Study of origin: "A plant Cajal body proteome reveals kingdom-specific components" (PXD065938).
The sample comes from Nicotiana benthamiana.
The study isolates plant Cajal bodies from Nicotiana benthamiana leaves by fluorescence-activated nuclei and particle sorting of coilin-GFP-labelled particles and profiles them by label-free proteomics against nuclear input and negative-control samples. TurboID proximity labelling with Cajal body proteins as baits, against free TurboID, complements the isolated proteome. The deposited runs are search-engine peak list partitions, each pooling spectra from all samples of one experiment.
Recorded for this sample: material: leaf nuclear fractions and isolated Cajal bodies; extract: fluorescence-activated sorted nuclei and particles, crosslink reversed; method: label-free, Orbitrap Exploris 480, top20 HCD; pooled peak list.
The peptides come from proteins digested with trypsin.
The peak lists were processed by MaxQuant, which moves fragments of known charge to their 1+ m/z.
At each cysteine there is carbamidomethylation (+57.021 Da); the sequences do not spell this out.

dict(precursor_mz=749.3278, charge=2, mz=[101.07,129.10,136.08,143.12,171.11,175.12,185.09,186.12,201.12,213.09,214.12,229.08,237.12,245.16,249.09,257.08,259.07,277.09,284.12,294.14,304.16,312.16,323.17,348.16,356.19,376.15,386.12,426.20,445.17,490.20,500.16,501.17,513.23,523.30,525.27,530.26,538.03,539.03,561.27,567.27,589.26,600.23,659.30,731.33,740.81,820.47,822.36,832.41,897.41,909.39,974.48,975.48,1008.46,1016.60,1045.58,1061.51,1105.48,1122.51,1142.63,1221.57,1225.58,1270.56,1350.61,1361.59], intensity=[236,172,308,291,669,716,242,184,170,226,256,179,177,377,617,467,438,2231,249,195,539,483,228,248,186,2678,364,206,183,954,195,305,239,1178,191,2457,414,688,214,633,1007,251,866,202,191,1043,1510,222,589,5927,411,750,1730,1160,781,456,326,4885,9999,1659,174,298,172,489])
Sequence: M(ox)EVNVSYEPEER
Estimated probability: 99%
Mods: oxidation on M1; Monoisotopic mass: 1496.6453 Da; Cleavages seen: 10 of 11; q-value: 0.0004; Protein: Nuclear pore complex protein gp210a (Nbgp210a, W6JLF3); Precursor neutral mass: 1496.641 Da
Assigned peaks: y1 +R = 175.12, y2 +E = 304.16, y4 +PE = 530.26, y5 +E = 659.30, y6 +Y = 822.36, y7 +S = 909.39, y8 +V = 1008.46, y9 +N = 1122.51, y10 +V = 1221.57, y11 +E = 1350.61, b2 +M(ox)E = 277.09, b3 +V = 376.15, b4 +N = 490.20, b5 +V = 589.26, y4-NH3 = 513.23, y9-NH3 = 1105.48, b2-CH4SO = 213.09, b2-H2O = 259.07, b3-CH4SO = 312.16, b4-CH4SO = 426.20, b5-CH4SO = 525.27, a2 = 249.09, a3 = 348.16, a5 = 561.27, parent-NH3++ = 740.81, VN-CO internal = 186.12, VN internal = 214.12, immonium Y = 136.08